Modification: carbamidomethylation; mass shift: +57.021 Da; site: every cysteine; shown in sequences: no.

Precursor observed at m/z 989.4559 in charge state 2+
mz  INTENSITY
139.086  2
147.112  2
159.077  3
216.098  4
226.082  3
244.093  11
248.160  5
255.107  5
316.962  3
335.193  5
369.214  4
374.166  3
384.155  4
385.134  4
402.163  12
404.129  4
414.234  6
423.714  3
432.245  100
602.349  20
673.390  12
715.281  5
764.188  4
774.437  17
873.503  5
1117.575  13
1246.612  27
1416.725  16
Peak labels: y_1 (147.11); y_2 (248.16); y_3 (335.19); y_4 (432.25); y_6 (602.35); y_7 (673.39); y_8 (774.44); y_9 (873.50); y_11 (1117.58); y_12 (1246.61); y_14 (1416.73); b_2 (159.08); b_4 (402.16); y_4-H2O (414.23); b_3-H2O (255.11); b_4-H2O (384.16); b_4-NH3 (385.13); b_7-NH3 (715.28); a_4 (374.17); int TN (216.10); int NE-H2O (226.08); int NE (244.09)
Top hit: GTNECGIEEDVTAGLPSTK, 99%
Elemental formula: C80H132N22O34S | Error: -1.2 ppm | Backbone bonds with an ion: 13 of 18 | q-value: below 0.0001 | Measured neutral mass: 1976.897 Da | Residues the ladder does not order: G1-T2, N3-E4, G6-I7, E9-D10, G14-L15

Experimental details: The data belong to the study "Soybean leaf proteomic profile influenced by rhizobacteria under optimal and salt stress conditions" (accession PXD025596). Sample from Glycine max. The digestion used trypsin. Tandem mass spectra were obtained on Q Exactive HF.